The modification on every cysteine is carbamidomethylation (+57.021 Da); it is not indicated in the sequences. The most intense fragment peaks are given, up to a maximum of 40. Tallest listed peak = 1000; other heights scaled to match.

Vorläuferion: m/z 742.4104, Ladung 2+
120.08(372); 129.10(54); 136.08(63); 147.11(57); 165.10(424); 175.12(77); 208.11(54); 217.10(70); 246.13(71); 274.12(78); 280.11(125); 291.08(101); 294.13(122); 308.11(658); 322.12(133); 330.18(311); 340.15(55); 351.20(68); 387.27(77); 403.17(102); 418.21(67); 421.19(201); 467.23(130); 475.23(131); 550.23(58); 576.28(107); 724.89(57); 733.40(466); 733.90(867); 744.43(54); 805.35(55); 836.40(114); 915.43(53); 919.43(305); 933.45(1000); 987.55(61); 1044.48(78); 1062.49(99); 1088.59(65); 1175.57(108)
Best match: QPGLTDKIEDVLR - 90%
PTMs: none
Formula: C64H110N18O22
Monoisotopic mass: 1482.8042 Da
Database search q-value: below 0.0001
Measured neutral mass: 1482.806 Da
Assignments:
733.90 precursor-NH3(2+)
733.40 precursor-H2O(2+)
387.27 y3
175.12 y1
1088.59 y9
987.55 y8
744.43 y6
208.11 b2-H2O

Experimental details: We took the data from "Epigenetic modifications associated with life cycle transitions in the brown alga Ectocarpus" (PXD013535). Organism(s): Ectocarpus siliculosus. Recorded for this sample: strain: Ec32; material: histones from isolated nuclei; extract: acid-extracted histones, SDS-PAGE gel band, protease digest. Protein digestion was performed with trypsin. Run on Q Exactive HF-X, fragmented with HCD.